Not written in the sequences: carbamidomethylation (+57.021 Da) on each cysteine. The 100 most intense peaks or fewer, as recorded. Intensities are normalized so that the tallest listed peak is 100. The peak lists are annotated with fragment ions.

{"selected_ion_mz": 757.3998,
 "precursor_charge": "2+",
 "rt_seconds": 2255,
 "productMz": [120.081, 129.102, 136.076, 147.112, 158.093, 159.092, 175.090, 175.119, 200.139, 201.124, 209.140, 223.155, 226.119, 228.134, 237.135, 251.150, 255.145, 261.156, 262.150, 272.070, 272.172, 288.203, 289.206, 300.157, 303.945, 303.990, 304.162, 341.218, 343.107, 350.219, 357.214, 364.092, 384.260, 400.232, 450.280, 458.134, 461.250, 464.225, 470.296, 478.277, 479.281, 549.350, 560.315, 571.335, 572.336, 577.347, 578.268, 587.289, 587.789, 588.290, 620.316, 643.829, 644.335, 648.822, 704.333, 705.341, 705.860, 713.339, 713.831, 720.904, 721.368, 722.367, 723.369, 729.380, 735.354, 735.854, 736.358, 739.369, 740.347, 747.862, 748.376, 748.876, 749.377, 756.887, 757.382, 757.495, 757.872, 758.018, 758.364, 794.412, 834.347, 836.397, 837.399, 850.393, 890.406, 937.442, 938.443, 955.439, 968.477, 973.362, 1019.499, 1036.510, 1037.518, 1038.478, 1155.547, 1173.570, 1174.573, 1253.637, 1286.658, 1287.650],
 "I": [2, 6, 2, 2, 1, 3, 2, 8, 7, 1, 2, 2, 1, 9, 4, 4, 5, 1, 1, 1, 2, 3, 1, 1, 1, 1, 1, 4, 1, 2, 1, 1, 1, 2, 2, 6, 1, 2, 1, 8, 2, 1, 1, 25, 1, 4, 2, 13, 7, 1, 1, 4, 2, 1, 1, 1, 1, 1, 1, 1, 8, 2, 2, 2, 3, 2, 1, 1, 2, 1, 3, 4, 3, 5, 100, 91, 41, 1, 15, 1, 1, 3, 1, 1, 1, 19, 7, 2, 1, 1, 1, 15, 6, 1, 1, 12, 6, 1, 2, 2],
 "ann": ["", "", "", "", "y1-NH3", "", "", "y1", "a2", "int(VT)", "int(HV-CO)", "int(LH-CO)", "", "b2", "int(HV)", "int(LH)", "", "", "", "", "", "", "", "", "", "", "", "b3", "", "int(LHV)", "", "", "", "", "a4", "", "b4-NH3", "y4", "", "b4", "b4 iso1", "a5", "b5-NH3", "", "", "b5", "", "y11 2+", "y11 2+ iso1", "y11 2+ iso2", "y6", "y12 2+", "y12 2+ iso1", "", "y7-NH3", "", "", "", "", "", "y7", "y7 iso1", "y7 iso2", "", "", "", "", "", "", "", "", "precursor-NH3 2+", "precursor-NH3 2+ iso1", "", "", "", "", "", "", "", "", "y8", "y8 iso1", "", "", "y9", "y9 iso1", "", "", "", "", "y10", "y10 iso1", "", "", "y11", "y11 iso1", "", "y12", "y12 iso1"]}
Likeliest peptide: NLLHVTDTGVGMTR (strong, 90%)
PTMs: none | Calculated mass: 1512.7719 Da | Error: +8.7 ppm | Bond coverage: 9 of 13 | Protein: Endoplasmin (HSP90B1, P14625) | Location: 143-156 | Taxon: Homo sapiens | Observed mass: 1512.785 Da | Order taken from the database: N1-L2, G9-V10, G11-T13

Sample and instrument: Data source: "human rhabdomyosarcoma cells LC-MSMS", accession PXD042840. Sample organism: Homo sapiens. Sample conditions: strain: RD cell line; EV-A71 strain H; material: cells; medium: DMEM with 2% FBS; treatment: EV-A71 infection + vehicle (PBS); dose: MOI 0.01; time: 24 h. enzyme=trypsin. MS2 spectra: HCD, acquired on Q Exactive HF.